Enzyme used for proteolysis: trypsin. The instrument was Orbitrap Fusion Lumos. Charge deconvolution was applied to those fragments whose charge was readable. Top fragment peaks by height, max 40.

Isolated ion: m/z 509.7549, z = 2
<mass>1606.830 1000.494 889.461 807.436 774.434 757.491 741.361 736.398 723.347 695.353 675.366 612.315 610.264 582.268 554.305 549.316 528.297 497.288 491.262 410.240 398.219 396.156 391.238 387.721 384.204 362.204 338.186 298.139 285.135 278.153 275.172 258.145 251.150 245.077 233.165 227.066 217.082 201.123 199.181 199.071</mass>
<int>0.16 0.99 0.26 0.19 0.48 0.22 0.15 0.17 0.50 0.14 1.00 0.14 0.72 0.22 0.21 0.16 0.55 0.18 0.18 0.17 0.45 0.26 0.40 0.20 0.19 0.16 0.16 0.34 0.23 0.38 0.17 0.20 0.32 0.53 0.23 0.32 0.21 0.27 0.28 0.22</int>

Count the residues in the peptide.
Number of residues: 8.

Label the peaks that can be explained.
675.366	y5
610.264	b5-H2O
528.297	y4
245.077	b2
723.347	b6-H2O
774.434	y6
398.219	int FHL
391.238	y3
278.153	y2
251.150	int HL
227.066	b2-H2O
889.461	y7
285.135	int FH
217.082	a2
387.721	y6^2
384.204	int VFH
497.288	int VFHL
338.186	y5^2
741.361	b6

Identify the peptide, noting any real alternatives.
{"EDVFHLMK": "99%"}

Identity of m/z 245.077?
The annotation at m/z 245.077 is b2, which stands for the first 2 residues (ED), charge 1+.

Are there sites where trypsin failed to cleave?
None were missed.

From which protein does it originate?
Eukaryotic translation initiation factor 3 subunit A (RPG1, P38249), residues 261 to 268.

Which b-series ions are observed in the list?
b2 and b6.